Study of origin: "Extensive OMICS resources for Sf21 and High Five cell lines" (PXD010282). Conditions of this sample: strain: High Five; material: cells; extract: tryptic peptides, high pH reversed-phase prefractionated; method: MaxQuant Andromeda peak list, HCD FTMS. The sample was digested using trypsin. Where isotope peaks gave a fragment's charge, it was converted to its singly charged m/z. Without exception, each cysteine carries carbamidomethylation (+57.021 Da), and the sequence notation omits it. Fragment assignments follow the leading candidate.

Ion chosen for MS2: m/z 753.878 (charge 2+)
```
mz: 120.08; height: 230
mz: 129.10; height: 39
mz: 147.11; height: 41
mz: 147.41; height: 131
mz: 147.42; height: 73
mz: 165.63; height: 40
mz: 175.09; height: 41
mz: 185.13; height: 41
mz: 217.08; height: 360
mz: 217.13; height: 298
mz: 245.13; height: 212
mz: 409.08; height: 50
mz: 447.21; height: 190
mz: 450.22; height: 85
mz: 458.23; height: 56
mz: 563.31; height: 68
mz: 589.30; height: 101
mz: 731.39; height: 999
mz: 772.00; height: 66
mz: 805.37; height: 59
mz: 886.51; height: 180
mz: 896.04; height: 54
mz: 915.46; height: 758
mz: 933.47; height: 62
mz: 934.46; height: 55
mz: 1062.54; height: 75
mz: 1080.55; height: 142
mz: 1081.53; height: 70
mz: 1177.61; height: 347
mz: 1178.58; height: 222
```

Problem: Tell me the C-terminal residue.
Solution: Lysine, i.e. K.

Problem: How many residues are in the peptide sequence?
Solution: Length: 13 residues.

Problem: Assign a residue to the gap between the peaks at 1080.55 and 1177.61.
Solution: A difference of 97.06 is observed; it matches proline (P), residue mass 97.05.

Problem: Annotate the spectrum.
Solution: y1+ at 147.11, y4+ at 450.22, y5+ at 563.31, y7+ at 731.39, y8+ at 933.47, y9+ at 1080.55, y10+ at 1177.61, y10++ at 589.30, b2+ at 217.08, y1-H2O+ at 129.10, y8-H2O+ at 915.46, y8-H2O++ at 458.23, y9-H2O+ at 1062.54, internal AL at 185.13, internal PF-CO at 217.13, internal PF at 245.13, internal PFW[Oxidation] at 447.21, F immonium at 120.08

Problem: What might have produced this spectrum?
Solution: TDLPFW[Oxidation]PALTSDK, probable, 90%

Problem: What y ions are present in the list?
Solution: y1, y4, y5, y7, y8, y9 and y10.

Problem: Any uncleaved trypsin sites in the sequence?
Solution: Missed cleavages: none.